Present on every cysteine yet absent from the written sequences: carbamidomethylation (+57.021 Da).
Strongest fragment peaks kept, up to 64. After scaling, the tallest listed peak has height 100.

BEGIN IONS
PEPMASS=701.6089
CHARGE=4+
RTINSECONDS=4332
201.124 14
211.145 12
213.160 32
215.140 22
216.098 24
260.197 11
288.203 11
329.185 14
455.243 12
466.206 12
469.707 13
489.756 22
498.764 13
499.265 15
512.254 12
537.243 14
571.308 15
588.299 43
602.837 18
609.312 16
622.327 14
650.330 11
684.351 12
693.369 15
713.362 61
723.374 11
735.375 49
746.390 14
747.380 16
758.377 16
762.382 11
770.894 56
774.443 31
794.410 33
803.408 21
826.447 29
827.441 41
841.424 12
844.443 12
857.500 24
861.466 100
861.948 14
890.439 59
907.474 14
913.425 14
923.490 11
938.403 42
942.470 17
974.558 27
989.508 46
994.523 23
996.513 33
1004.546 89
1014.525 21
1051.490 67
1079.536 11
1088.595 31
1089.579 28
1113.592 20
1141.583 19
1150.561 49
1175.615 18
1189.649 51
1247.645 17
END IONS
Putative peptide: VCEHPLSDIVIAGEAAHPLPHTFHR (confidence 0.90)
Error: +1.5 ppm
Intensity explained: 31%
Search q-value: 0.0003
From protein: E3 ubiquitin-protein ligase MYCBP2 (MYCBP2, O75592)
Position in protein: 3631-3655
Residues whose order the peaks leave open: V1-D8, G13-A16, P18-L19, P20-R25
Peaks accounted for: b8²⁺ 469.707, y9²⁺ 571.308, internal PLPHTF 693.369, y13²⁺ 735.375, y14-NH3²⁺ 762.382, y14²⁺ 770.894, y6 794.410, y15²⁺ 827.441, b8 938.403, b19-H2O²⁺ 996.513, y8 1004.546, b9 1051.490, b10 1150.561

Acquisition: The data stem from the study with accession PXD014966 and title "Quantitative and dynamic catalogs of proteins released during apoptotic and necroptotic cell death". The sample was obtained from Homo sapiens. Conditions of this sample: time: 7 h; method: label-free. Proteins were cut into peptides with trypsin. Which fragmentation method? HCD.